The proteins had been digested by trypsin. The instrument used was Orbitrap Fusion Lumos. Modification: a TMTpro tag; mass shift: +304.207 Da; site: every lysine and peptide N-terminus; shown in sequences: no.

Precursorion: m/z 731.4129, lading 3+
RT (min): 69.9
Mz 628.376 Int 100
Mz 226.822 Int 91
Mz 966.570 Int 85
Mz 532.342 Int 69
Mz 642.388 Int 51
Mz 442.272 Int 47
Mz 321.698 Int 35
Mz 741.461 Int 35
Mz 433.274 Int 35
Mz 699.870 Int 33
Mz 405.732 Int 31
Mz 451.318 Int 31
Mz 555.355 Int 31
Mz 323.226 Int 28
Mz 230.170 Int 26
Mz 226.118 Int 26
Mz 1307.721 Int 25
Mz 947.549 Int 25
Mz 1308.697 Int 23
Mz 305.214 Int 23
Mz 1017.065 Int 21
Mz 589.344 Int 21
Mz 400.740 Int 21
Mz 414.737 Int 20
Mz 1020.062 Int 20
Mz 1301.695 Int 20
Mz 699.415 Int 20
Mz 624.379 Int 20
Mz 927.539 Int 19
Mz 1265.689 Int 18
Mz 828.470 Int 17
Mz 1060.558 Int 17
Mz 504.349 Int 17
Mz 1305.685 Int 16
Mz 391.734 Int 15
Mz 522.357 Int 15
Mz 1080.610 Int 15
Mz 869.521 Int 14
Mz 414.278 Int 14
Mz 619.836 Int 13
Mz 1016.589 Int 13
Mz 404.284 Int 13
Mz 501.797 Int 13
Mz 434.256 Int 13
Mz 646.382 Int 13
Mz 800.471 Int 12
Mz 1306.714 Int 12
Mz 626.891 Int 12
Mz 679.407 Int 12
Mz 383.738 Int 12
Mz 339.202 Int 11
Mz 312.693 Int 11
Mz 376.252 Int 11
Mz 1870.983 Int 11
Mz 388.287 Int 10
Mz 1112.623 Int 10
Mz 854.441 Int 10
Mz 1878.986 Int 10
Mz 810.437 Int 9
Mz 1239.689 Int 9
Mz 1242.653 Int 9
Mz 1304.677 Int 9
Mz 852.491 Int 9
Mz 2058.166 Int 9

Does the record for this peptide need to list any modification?
Modifications to report: none.

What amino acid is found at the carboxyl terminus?
Residue: arginine (R).

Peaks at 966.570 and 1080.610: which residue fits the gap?
The residue mass of asparagine (N) is 114.043, which matches the gap of 114.040.

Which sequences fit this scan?
HLSWVGQNPQLPAATLR
Est. probability: 99%

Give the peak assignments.
y6 = 628.376; y7 +L = 741.461; y8 +Q = 869.521; y9 +P = 966.570; y10 +N = 1080.610; y12 +GQ = 1265.689; b1 +H = 442.272; b2 +L = 555.355; b3 +S = 642.388; b3^2+ = 321.698; b4 +W = 828.470; b4^2+ = 414.737; b5 +V = 927.539; b7 +GQ = 1112.623; y8-NH3 = 852.491; y15-H2O^2+ = 810.437; b3-H2O = 624.379; b3-H2O^2+ = 312.693; b4-H2O^2+ = 405.732; b9-H2O = 1305.685; a1 = 414.278; a4 = 800.471; int PQ = 226.118; int PQL = 339.202; tag ion = 305.214

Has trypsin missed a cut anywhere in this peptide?
None were missed.

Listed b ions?
b1, b2, b3, b4, b5 and b7.